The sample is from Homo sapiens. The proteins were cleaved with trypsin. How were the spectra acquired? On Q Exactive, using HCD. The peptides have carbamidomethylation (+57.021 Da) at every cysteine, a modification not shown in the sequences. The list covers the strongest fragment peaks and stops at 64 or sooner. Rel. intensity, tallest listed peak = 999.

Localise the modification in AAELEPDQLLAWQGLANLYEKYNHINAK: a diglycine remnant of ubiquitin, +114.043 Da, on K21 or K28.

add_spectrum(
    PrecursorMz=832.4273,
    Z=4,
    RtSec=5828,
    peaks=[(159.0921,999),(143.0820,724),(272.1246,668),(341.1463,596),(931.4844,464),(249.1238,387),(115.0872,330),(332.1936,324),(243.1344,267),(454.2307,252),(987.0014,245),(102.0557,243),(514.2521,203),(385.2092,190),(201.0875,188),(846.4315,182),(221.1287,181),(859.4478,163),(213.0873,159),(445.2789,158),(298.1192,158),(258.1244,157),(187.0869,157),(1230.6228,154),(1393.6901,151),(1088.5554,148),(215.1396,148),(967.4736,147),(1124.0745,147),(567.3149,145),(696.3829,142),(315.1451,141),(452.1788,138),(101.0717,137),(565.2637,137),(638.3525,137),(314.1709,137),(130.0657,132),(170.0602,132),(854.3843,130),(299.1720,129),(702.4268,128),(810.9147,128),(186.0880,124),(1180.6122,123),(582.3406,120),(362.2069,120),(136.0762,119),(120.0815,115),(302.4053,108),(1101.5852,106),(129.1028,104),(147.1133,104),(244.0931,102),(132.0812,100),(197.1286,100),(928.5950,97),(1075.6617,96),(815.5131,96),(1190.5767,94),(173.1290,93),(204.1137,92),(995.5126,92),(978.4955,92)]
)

Localization to K21 is in line with y4 at 445.2789, y5 at 582.3406 and y7 at 859.4478; localization to K28 is not. Result: site K21, AAELEPDQLLAWQGLANLYEK(gg)YNHINAK.

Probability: 99%
Matched peaks:
101.0717: Imm-Q
102.0557: Imm-E
115.0872: a2
129.1028: y1-H2O
136.0762: Imm-Y
143.0820: b2
147.1133: y1
159.0921: Imm-W
186.0880: internal QG
201.0875: internal AE
213.0873: internal PD
215.1396: internal EL-CO
243.1344: internal EL
244.0931: internal DQ
258.1244: internal AW
272.1246: b3
299.1720: internal QGL
314.1709: internal AEL
315.1451: internal WQ
332.1936: y3
341.1463: internal PDQ
385.2092: b4
445.2789: y4
454.2307: internal PDQL
514.2521: b5
567.3149: internal PDQLL
582.3406: y5
638.3525: internal PDQLLA
696.3829: y6
810.9147: y12^2+
846.4315: y13^2+
854.3843: b8
859.4478: y7
931.4844: y15^2+
967.4736: b9
987.0014: y16-NH3^2+
995.5126: y16^2+
1088.5554: y17^2+
1101.5852: y8
1124.0745: y18^2+
1180.6122: y19^2+
1230.6228: y9
1393.6901: y10